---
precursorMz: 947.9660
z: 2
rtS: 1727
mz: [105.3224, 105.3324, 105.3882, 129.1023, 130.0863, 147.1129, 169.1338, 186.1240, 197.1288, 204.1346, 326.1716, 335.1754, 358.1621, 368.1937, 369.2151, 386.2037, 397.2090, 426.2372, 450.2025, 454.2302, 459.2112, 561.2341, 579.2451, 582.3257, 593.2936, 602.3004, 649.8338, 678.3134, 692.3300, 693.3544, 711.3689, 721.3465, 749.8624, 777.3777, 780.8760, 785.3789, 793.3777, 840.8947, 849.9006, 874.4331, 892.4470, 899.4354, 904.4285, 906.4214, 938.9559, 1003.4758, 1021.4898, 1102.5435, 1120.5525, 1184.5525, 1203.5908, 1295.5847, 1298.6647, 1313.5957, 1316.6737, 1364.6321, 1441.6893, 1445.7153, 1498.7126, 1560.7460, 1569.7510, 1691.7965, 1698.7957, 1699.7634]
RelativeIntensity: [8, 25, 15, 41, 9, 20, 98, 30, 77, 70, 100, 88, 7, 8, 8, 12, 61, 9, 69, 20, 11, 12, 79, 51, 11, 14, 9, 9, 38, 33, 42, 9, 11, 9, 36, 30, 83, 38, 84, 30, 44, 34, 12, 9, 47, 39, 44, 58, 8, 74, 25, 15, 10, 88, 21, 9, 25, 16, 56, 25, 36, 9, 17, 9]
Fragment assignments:
147.1129  y1
204.1346  y2
335.1754  y3
450.2025  y4
579.2451  y5
692.3300  y6
793.3777  y7
892.4470  y8
1021.4898  y9
1184.5525  y10
1313.5957  y11
1441.6893  y12
721.3465  y12++
1498.7126  y13
749.8624  y13++
1569.7510  y14
785.3789  y14++
1698.7957  y15
849.9006  y15++
899.4354  y16++
197.1288  b2
326.1716  b3
397.2090  b4
454.2302  b5
582.3257  b6
711.3689  b7
874.4331  b8
1003.4758  b9
1102.5435  b10
1203.5908  b11
602.3004  b11++
1316.6737  b12
1445.7153  b13
1560.7460  b14
780.8760  b14++
1691.7965  b15
129.1023  y1-H2O
130.0863  y1-NH3
186.1240  y2-H2O
561.2341  y5-H2O
1295.5847  y11-H2O
840.8947  y15-H2O++
693.3544  b7-H2O
593.2936  b11-H2O++
1298.6647  b12-H2O
649.8338  b12-H2O++
169.1338  a2
369.2151  a4
426.2372  a5
938.9559  precursor-H2O++
358.1621  IED internal
386.2037  EAGK internal
459.2112  TIED internal
Putative IDs: {"PVEAGKEYEVTIEDMGK": "99%"}
Modifications: none
Molecular formula: C82H131N19O30S
Precursor mass error: +7.6 ppm
Termini: one end was not made by the enzyme
Residues whose order the peaks leave open: none

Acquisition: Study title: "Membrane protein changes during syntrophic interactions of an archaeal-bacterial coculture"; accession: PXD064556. The study covers Nitratidesulfovibrio vulgaris str. Hildenborough and Methanococcus maripaludis S2. The proteins underwent trypsin digestion. Run on Orbitrap Exploris 480, fragmented with HCD.